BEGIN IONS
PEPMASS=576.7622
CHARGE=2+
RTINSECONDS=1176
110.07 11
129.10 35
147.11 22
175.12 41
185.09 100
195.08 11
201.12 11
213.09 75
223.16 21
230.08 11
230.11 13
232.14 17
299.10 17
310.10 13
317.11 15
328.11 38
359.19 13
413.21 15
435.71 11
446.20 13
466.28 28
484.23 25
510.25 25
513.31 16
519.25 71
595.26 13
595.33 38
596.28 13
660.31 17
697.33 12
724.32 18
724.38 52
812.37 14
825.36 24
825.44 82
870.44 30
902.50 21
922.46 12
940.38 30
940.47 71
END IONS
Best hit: DPDTEEYRK (confidence 0.99)
Mods: none | Chemical formula: C48H73N13O20 | Monoisotopic mass: 1151.5095 Da | Error: +0.3 ppm | Intensity explained: 37% | Protein match: Nucleoprotein TPR (TPR, P12270) | Organism: Homo sapiens
What each peak is: 129.10 y1-H2O; 147.11 y1; 185.09 a2; 195.08 b2-H2O; 213.09 b2; 310.10 b3-H2O; 328.11 b3; 413.21 y6 2+; 466.28 y3; 519.25 y8 2+

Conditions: Sample organism: Homo sapiens. Recorded for this sample: clinical group: histologically normal; time: adult; material: adrenal gland; extract: SDS-PAGE gel protein fractionation; method: gel fractionation, LTQ Orbitrap Elite; fraction: 04. The peptides come from proteins digested with trypsin. MS2 fragmentation method: HCD.